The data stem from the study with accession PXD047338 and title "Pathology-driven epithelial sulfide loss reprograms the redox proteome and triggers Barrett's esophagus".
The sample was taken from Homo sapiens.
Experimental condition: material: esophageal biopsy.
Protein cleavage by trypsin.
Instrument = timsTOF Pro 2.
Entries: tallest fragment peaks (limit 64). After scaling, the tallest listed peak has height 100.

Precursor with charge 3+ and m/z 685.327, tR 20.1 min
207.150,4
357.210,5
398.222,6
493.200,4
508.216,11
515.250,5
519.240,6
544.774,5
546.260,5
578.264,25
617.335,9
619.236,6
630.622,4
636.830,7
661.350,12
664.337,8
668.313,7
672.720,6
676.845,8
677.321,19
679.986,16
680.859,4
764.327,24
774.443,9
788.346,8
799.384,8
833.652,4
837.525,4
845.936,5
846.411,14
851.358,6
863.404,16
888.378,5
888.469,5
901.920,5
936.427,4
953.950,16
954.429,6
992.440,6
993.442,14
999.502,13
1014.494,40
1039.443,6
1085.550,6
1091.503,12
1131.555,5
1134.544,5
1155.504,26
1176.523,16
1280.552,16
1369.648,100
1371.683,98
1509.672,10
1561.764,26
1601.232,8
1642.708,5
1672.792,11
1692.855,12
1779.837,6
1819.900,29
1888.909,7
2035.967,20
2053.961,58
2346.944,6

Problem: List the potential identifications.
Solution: FSEENSKTDQNLGKAEEK
Certainty: confident
Close rivals: none found

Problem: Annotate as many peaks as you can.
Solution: 493.200 -> b4 | 661.350 -> y6 | 680.859 -> y12²⁺ | 774.443 -> y7 | 888.469 -> y8 | 901.920 -> y16-NH3²⁺ | 953.950 -> y17²⁺ | 954.429 -> b17²⁺ | 999.502 -> y9-NH3 | 1131.555 -> y10 | 1280.552 -> b11 | 1561.764 -> y14 | 1672.792 -> y15-H2O | 1819.900 -> y16 | 1888.909 -> y17-H2O | 2053.961 -> p
Probably co-isolated: SQYEVM(ox)AEQNR/2 at m/z 685.80, with 546.260 -> y4 | 863.404 -> y7 | 992.440 -> y8 | 1155.504 -> y9